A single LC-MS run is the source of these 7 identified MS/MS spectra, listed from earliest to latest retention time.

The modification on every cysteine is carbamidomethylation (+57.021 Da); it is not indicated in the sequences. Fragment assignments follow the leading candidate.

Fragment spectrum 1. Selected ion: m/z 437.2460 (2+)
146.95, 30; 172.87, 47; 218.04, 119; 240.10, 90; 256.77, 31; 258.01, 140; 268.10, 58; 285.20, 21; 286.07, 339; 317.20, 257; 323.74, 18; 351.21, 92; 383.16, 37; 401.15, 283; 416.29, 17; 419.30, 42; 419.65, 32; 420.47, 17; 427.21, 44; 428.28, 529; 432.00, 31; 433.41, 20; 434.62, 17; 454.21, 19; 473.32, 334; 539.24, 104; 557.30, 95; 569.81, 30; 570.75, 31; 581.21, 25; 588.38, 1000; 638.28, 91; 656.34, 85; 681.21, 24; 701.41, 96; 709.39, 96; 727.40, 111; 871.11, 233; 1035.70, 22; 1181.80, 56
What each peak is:
- y2 +AK, 218.04
- y3 +V, 317.20
- y4 +V, 416.29
- y5 +G, 473.32
- y6 +D, 588.38
- y7 +L, 701.41
- y7^2+, 351.21
- b3 +DGL, 286.07
- b4 +D, 401.15
- b6 +GV, 557.30
- b7 +V, 656.34
- b8 +A, 727.40
- b3-H2O, 268.10
- b4-H2O, 383.16
- b6-H2O, 539.24
- b7-H2O, 638.28
- b8-H2O, 709.39
- a3, 258.01
- p-H2O^2+, 428.28
Potential peptides: {"DGLDGVVAK": "99%"}

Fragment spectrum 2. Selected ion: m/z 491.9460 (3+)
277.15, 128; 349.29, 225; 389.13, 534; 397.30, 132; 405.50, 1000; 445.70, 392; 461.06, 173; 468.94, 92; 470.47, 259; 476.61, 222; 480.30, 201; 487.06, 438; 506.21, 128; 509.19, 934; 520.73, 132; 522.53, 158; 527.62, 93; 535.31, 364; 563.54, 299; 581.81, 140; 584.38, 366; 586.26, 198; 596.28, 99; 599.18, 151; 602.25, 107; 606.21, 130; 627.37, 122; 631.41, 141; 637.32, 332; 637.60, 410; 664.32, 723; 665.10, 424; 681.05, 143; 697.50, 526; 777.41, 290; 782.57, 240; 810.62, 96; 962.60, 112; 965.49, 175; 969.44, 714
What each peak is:
- y4, 535.31
- y5 +E, 664.32
- y6 +L, 777.41
- y6^2+, 389.13
- y7^2+ +I, 445.70
- b5, 584.38
- b6 +I, 697.50
- b6^2+, 349.29
- b7 +L, 810.62
- b8^2+ +E, 470.47
- b10^2+ +EQ, 599.18
Potential peptides: {"NKDLLILEEQMK": "90%"}

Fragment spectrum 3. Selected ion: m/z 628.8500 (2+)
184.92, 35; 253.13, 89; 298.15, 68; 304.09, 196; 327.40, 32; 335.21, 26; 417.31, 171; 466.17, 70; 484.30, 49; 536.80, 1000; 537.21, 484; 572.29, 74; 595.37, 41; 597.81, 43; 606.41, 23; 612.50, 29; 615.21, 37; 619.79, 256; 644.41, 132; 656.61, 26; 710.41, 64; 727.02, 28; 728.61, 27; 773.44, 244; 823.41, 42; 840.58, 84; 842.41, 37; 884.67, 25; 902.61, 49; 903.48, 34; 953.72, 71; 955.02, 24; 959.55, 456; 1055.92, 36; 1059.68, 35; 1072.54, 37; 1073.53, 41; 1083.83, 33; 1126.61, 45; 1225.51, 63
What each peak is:
- y2 +ER, 304.09
- y3 +L, 417.31
- y5 +NI, 644.41
- y6 +E, 773.44
- y7 +E, 902.61
- y8 +G, 959.55
- y9 +L, 1072.54
- y9^2+, 536.80
- y10^2+ +A, 572.29
- b3 +LAL, 298.15
- b5 +GE, 484.30
- b8 +ENI, 840.58
- b9 +L, 953.72
- y10-NH3, 1126.61
- b5-H2O, 466.17
- b6-H2O, 595.37
- b7-NH3, 710.41
- b8-NH3, 823.41
- a4, 327.40
- p-H2O^2+, 619.79
- y7 13C, 903.48
Potential peptides: {"LALGEENILER": "99%"}

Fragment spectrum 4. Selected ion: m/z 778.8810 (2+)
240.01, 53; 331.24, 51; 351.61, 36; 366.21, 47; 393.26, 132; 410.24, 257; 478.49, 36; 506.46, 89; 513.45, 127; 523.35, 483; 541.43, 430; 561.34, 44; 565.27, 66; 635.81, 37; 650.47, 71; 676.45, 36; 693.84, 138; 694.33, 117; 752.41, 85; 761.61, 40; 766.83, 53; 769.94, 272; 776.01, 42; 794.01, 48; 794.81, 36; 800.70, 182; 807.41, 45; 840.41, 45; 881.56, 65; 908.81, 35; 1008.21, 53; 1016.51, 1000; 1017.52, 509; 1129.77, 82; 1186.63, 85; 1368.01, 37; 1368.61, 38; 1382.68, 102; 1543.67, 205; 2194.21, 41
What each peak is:
- y3 +GVR, 331.24
- y5 +TE, 561.34
- y6 +D, 676.45
- y9 +PNE, 1016.51
- y10 +I, 1129.77
- y10^2+, 565.27
- y11 +G, 1186.63
- y12^2+ +L, 650.47
- y13^2+ +S, 693.84
- b6, 541.43
- b8 +PN, 752.41
- b9 +E, 881.56
- b14, 1382.68
- y13-H2O, 1368.61
- b5-H2O, 410.24
- b6-H2O, 523.35
- a6, 513.45
- p-H2O^2+, 769.94
- y9 13C, 1017.52
Potential peptides: {"GLSLGIPNEDTEGVR": "99%"}

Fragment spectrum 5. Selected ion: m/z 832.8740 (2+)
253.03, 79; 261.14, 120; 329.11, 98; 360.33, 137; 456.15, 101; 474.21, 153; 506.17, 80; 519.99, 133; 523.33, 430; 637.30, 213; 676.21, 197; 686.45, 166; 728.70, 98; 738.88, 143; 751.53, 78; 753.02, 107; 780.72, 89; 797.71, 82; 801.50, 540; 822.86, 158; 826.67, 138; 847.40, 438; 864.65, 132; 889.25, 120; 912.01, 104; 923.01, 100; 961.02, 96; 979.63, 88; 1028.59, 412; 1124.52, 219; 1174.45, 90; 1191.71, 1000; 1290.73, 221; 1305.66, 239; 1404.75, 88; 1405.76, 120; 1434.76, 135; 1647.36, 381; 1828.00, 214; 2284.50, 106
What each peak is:
- y2 +NK, 261.14
- y3 +V, 360.33
- y4 +Y, 523.33
- y5 +Y, 686.45
- y6 +D, 801.50
- y8 +NL, 1028.59
- y9 +Y, 1191.71
- y10 +V, 1290.73
- y12^2+ +GE, 738.88
- b5, 474.21
- b6 +Y, 637.30
- b7 +N, 751.53
- b8 +L, 864.65
- b9 +D, 979.63
- b11 +YY, 1305.66
- b12 +V, 1404.75
- b5-H2O, 456.15
- b8-NH3, 847.40
- b10-H2O, 1124.52
Potential peptides: {"MGGEVYNLDYYVNK": "99%"}

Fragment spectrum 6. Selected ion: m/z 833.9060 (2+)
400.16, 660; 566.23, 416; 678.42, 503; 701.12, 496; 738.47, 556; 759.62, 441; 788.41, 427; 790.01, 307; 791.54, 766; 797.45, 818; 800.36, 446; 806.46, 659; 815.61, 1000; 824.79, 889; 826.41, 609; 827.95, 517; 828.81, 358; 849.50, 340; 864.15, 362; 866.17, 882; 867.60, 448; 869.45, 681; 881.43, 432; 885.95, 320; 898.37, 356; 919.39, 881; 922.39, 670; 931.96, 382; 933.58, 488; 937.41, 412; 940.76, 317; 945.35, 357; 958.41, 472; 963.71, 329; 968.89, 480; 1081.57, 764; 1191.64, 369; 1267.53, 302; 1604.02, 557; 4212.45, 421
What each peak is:
- y4, 400.16
- y7 +DGE, 701.12
- y8 +V, 800.36
- y9 +Y, 963.71
- b8, 867.60
- b10 +VD, 1081.57
- b12 +GE, 1267.53
- b8-H2O, 849.50
- p-H2O^2+, 824.79
Potential peptides: {"SGADIFLYVDGEPAGR": "90%"}

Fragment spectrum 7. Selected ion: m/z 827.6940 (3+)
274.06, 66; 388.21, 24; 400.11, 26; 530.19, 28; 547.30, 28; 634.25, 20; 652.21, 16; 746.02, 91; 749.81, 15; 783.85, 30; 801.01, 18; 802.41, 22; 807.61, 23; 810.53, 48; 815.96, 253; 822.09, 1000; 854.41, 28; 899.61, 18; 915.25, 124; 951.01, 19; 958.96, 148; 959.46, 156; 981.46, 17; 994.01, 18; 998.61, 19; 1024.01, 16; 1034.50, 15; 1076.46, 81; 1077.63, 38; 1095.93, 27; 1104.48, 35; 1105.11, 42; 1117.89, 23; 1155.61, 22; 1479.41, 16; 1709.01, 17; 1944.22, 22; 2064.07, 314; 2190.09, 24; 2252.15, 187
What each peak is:
- y2 +VR, 274.06
- y15^2+, 915.25
- y16^2+ +S, 958.96
- y17 +F, 2064.07
- y18^2+ +S, 1076.46
- y19 +T, 2252.15
- b15^2+, 854.41
- b19^2+, 1104.48
- y19-H2O^2+, 1117.89
- b4-H2O, 400.11
- b5-H2O, 547.30
- b19-H2O, 2190.09
- p-H2O^3+, 822.09
Potential peptides: {"DNTSFSYTFDEIATDHTFDVR": "90%"}

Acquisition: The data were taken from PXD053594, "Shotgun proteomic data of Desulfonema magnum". The sample was obtained from Desulfonema magnum str. Montpellier. The sample: material: cells; medium: propionate; extract: whole-cell lysate, in-solution tryptic digest (shotgun). The enzyme used for digestion was trypsin. Instrument for these spectra: Bruker Daltonics amaZon series. The fragment scans are low resolution (about ±0.5 m/z).